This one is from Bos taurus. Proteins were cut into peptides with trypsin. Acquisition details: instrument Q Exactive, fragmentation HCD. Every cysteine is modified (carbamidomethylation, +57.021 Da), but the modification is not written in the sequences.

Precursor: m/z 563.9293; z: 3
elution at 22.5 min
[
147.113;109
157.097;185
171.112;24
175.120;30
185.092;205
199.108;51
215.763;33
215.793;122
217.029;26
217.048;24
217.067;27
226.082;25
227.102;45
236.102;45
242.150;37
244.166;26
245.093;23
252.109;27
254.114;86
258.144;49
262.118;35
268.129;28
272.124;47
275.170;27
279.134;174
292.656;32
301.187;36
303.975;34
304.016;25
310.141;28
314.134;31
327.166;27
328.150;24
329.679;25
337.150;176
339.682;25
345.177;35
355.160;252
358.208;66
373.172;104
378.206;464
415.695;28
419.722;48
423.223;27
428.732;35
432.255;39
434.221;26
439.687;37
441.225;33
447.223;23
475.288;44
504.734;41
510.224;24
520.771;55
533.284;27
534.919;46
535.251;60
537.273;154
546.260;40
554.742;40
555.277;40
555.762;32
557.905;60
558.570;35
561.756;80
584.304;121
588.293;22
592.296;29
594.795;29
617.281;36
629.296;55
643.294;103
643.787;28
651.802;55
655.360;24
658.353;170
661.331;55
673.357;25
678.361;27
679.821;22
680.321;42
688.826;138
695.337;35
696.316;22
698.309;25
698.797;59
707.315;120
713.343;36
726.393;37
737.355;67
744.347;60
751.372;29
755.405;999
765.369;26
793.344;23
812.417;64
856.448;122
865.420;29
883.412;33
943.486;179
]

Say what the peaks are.
147.113 → y(1)
157.097 → a(2)
185.092 → b(2)
292.656 → y(6) 2+
301.187 → y(3)
314.134 → b(3)
358.208 → y(4)
439.687 → b(8) 2+
534.919 → y(15) 3+
535.251 → y(15) 3+ iso1
584.304 → y(6)
679.821 → y(13)-H2O 2+
688.826 → y(13) 2+
695.337 → y(7)-H2O
696.316 → y(7)-NH3
713.343 → y(7)
744.347 → y(14)-H2O 2+
812.417 → y(8)

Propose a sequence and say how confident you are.
SPEPSHNEVEPEGPGK
Reliability: 99%
Probable co-eluting peptide: SPSTPPEGTVR, 2+, precursor 564.29. Ions: y(1) 175.120, b(3) 272.124, b(4) 373.172, y(4) 432.255, y(6) 658.353, y(7) 755.405, y(8) 856.448, y(9) 943.486